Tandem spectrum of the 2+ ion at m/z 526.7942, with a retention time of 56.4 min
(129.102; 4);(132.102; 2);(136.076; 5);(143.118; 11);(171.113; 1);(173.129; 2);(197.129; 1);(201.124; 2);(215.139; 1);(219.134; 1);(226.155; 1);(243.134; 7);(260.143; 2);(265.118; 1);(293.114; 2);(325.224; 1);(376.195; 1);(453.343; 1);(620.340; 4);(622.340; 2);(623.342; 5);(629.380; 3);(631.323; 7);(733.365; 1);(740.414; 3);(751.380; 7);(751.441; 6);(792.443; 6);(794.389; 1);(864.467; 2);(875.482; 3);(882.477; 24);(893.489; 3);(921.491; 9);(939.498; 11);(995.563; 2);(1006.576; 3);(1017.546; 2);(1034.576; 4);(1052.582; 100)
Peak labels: {"132.102": "y1 +L", "623.342": "y5", "751.441": "y6 +K", "882.477": "y7 +M", "995.563": "y8 +L", "171.113": "b2 +GL", "629.380": "b6", "792.443": "b7 +Y", "921.491": "b8 +E", "243.134": "y2-H2O", "864.467": "y7-H2O", "143.118": "a2", "893.489": "a8", "1052.582": "precursor", "136.076": "imm(Y)"}
Top hit: GLMKKAYEL
Probability correct: 0.70
Could also be: GIMKKAYEL (0.30)
Leucine and isoleucine cannot be told apart here.

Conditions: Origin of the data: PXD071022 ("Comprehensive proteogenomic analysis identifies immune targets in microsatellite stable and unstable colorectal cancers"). The material is from Homo sapiens. Frozen tumour tissue was homogenised and lysed in CHAPS. MHC I complexes were immunoprecipitated with W6/32, eluted with acid and peptides desalted on C18 stage tips. Runs used a nanoLC Aurora 25 cm C18 column with a 106 min gradient on an Orbitrap Ascend in DDA mode. Conditions of this sample: material: primary tumor tissue (colon); clinical group: colorectal adenocarcinoma; extract: HLA class I peptides (W6/32 immunoprecipitation). These peptides were analyzed without prior protease digestion. The spectra were recorded on Orbitrap Ascend.